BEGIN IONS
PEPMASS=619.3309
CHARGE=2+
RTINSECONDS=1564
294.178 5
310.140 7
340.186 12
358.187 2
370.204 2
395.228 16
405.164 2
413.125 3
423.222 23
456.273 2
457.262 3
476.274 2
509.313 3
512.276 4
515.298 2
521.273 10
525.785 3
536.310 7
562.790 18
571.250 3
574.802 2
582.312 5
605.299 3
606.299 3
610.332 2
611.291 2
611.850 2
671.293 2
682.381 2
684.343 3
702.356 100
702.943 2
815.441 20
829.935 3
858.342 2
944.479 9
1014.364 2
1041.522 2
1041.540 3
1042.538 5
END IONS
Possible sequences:
1. [Delta:H(2)C(2)]-LGPEIPLAMDR (75%)
2. something else (25%)
Precursor neutral mass: 1236.647 Da
Fragment ions: 294.178 b3, 340.186 internal PEI, 395.228 a4, 423.222 b4, 512.276 y9-H2O^2, 521.273 y9^2, 536.310 b5, 605.299 y5, 610.332 p-H2O^2, 684.343 y6-H2O, 702.356 y6, 815.441 y7, 944.479 y8, 1041.540 y9

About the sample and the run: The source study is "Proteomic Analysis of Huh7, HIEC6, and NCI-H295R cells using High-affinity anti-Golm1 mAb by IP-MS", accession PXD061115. Source species: Homo sapiens. Conditions of this sample: strain: HIEC-6; treatment: anti-Golm1 (GP73) antibody pull-down; extract: immunoprecipitation. For digestion, trypsin was used. These spectra were measured on Bruker Daltonics timsTOF series.